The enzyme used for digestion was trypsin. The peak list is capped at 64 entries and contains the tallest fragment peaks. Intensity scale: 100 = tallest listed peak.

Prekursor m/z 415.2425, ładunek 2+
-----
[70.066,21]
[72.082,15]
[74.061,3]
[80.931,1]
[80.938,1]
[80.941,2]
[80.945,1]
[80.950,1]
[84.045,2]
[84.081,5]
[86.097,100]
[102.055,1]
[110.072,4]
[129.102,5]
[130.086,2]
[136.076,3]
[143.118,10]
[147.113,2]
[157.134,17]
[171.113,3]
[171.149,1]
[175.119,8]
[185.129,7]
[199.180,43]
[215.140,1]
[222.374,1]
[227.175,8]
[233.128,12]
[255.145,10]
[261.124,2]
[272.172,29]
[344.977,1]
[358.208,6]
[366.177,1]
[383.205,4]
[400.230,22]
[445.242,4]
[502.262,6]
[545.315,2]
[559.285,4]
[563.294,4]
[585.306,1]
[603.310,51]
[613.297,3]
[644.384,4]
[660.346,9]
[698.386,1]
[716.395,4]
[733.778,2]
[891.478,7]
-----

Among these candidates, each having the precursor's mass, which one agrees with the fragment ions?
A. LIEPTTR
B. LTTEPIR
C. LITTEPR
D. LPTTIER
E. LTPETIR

LITTEPR, option C.

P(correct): 99%
Peaks accounted for: 70.066 [imm(P)]; 74.061 [imm(T)]; 84.045 [imm(E-H2O)]; 86.097 [imm(L/I)]; 102.055 [imm(E)]; 175.119 [y1]; 199.180 [a2]; 215.140 [internal IT]; 227.175 [b2]; 255.145 [y2-NH3]; 272.172 [y2]; 383.205 [y3-H2O]; 502.262 [y4]; 603.310 [y5]; 698.386 [y6-H2O]; 716.395 [y6]